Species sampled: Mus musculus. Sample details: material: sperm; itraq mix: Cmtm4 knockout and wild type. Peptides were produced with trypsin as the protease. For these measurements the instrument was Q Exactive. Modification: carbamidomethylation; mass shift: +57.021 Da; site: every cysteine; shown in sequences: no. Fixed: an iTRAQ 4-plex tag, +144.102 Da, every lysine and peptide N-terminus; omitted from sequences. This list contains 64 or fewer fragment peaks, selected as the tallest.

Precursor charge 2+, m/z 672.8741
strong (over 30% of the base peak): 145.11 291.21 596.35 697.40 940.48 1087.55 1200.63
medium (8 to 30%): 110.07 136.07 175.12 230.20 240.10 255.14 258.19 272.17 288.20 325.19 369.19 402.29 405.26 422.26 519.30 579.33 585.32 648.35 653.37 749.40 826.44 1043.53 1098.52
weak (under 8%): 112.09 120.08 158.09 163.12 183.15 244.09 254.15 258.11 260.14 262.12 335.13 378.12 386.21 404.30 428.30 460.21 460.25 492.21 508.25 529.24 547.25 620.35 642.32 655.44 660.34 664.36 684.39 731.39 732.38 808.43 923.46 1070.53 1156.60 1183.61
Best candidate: IFNETPINPR
Confidence: almost certain, 99%
Mods: only the fixed ones
Error: +1.3 ppm
Matched intensity: 65%
Backbone bonds with an ion: 8 of 9
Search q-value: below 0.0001
From protein: Coatomer subunit gamma-2 (Copg2, Q9QXK3)
Position in protein: 33-42
Protein's organism: Mus musculus
Order taken from the database: P6-I7
Peak annotations: 112.09 = R-NH3 immonium; 120.08 = F immonium; 145.11 = whole tag; 158.09 = y1-NH3; 175.12 = y1; 230.20 = a1; 244.09 = int NE; 255.14 = y2-NH3; 258.19 = b1; 262.12 = int FN; 272.17 = y2; 325.19 = int PIN; 369.19 = y3-NH3; 386.21 = y3; 405.26 = b2; 492.21 = int FNET; 519.30 = b3; 579.33 = y5-NH3; 596.35 = y5; 620.35 = a4; 648.35 = b4; 664.36 = parent-NH3^2; 697.40 = y6; 731.39 = b5-H2O; 749.40 = b5; 808.43 = y7-H2O; 826.44 = y7; 923.46 = y8-NH3; 940.48 = y8; 1070.53 = y9-NH3; 1087.55 = y9